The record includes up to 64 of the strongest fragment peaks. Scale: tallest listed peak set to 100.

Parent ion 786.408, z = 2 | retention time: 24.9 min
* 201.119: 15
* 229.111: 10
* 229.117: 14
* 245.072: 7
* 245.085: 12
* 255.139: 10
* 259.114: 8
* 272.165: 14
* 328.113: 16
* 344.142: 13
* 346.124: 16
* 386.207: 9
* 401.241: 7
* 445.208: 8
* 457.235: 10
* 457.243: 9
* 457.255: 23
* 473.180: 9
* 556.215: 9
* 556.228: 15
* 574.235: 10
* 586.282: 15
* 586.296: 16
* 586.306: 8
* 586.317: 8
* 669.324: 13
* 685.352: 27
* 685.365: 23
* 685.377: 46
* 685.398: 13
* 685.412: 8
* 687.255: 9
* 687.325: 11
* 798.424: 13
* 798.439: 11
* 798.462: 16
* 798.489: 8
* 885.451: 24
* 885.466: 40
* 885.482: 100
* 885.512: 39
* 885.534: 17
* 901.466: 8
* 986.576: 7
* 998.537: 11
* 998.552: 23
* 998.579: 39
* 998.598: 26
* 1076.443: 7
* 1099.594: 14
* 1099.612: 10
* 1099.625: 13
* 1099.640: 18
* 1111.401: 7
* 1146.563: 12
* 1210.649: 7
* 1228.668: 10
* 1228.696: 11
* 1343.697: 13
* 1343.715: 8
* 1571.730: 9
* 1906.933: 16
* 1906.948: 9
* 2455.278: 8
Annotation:
885.48,y8
457.26,y4
685.37,y6
998.55,y9
346.12,int(DET)
328.11,int(DET-H2O)
586.30,y5
556.23,b5-H2O
201.12,a2
272.17,y2
229.12,b2
344.14,b3
1343.70,y12
669.32,b6-H2O
798.44,y7
687.33,b6
574.24,b5
1228.67,y11
1099.61,y10
255.14,y2-NH3
473.18,b4
386.21,y3
1210.65,y11-H2O
Sequence: DLDETISIVEANPR
P(correct): 0.99
Mods: none
Chemical formula: C66H110N18O26
Intensity explained: 40%
Taxon: Homo sapiens
Order not fixed by the main ion series: D1-L2, P13-R14

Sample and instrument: Species: Homo sapiens. Experimental condition: run type: fraction series; strain: IHW09060; material: HLA-homozygous B lymphoblastoid cells; medium: RPMI with 15% fetal bovine serum and sodium pyruvate; extract: HLA-DQ-bound peptides (SPVL3 antibody affinity eluate); fraction: RP-HPLC fraction 22. Keep in mind that nobody digested this sample with a protease before measuring it. MS/MS acquired on TripleTOF 5600.